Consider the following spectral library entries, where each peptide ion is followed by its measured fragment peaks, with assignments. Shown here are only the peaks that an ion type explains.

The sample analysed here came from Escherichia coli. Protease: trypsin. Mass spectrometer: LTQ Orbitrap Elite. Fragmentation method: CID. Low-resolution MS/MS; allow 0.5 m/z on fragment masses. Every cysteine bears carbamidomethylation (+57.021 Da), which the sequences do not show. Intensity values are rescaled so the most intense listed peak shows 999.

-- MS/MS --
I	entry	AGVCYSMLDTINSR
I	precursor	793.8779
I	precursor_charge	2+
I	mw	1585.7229
m/z,intensità,assegnazione
245.05,172,y2-NH3
261.91,523,y2
360.04,148,a4
376.03,590,y3
387.96,308,b4
489.12,675,y4
523.13,206,a5
590.19,677,y5
705.23,999,y6
706.20,314,y6 iso1
769.16,211,b7
818.32,803,y7
819.36,219,y7 iso1
882.34,246,b8
949.29,382,y8
1036.34,978,y9
1199.37,343,y10
1200.53,228,y10 iso1
Probability: 99%

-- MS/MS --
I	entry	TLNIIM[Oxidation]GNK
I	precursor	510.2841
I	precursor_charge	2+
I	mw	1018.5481
m/z,intensità,assegnazione
146.98,132,y1
187.21,733,a2
215.07,999,b2
243.21,468,y2-H2O
261.32,263,y2
289.78,174,y5^2
301.13,135,a3 or y3-NH3
318.30,229,y3
329.28,173,b3
465.20,143,y4
578.31,295,y5
805.52,380,y7
Probability: 99%

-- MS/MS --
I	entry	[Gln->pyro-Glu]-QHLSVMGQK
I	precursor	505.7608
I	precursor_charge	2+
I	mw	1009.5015
m/z,intensità,assegnazione
147.15,44,y1
221.09,323,a2
248.96,999,b2
332.23,275,y3
362.01,595,b3
363.09,88,b3 iso1
431.10,137,b4-H2O
449.27,127,b4
463.15,408,y4
464.14,93,y4 iso1
530.19,217,b5-H2O
548.31,112,b5
562.20,123,y5
649.22,638,y6
650.40,207,y6 iso1
762.40,267,y7
763.36,96,y7 iso1
Probability: 99%

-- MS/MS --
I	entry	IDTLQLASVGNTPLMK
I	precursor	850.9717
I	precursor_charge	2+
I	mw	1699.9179
m/z,intensità,assegnazione
443.33,108,b4
488.22,408,y4
571.24,130,b5
589.48,118,y5
667.39,105,b6-NH3
703.43,249,y6
737.33,129,b7-H2O
760.35,999,y7
761.33,327,y7 iso1
923.53,198,b9-H2O
941.55,424,b9
946.43,382,y9
947.43,232,y9 iso1
1017.46,452,y10
1130.77,104,y11
Probability: 99%

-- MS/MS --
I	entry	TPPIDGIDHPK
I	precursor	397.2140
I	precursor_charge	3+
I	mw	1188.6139
m/z,intensità,assegnazione
147.11,236,y1
170.95,999,a2
199.05,706,b2
226.10,217,y2-H2O
244.01,544,y2
333.63,351,y6^2
347.75,401,b7^2
496.09,340,y4 or y9^2
581.33,172,b6
609.47,143,y5
781.51,133,y7
Probability: 99%